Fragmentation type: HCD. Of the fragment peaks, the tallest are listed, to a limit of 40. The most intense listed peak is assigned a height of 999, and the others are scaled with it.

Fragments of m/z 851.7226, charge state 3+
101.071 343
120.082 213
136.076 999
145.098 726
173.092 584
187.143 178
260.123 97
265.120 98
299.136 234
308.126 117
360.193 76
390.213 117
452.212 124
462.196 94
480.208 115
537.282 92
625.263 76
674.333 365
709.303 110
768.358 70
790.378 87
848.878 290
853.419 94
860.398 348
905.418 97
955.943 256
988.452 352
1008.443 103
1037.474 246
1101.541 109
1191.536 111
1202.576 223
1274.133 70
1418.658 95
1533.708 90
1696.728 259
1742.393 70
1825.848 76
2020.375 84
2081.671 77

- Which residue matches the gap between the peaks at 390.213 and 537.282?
  Delta = 147.069; match: phenylalanine (F) (residue mass 147.068).

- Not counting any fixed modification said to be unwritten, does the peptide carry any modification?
  No modification to report.

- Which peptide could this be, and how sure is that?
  {"TASGYYTIYDSETLQADHFNTR": "99%"}

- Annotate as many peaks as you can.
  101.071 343 imm. Q
120.082 213 imm. F
136.076 999 imm. Y
145.098 726 a2
173.092 584 b2
187.143 178 ?
260.123 97 b3
265.120 98 ?
299.136 234 b4-H2O
308.126 117 ?
360.193 76 ?
390.213 117 y3
452.212 124 a5
462.196 94 b5-H2O
480.208 115 b5
537.282 92 y4
625.263 76 b6-H2O
674.333 365 y5
709.303 110 ?
768.358 70 ?
790.378 87 ?
848.878 290 y14 2+
853.419 94 ?
860.398 348 y7
905.418 97 y15 2+
955.943 256 y16 2+
988.452 352 y8
1008.443 103 ?
1037.474 246 y17 2+
1101.541 109 y9
1191.536 111 ?
1202.576 223 y10
1274.133 70 ?
1418.658 95 y12
1533.708 90 ?
1696.728 259 y14
1742.393 70 ?
1825.848 76 ?
2020.375 84 ?
2081.671 77 ?

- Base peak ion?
  The identity of the m/z 136.076 peak is imm. Y: the immonium ion of tyrosine.

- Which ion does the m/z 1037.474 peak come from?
  The annotation at m/z 1037.474 is y17 2+, which stands for the last 17 residues (YTIYDSETLQADHFNTR), charge 2+.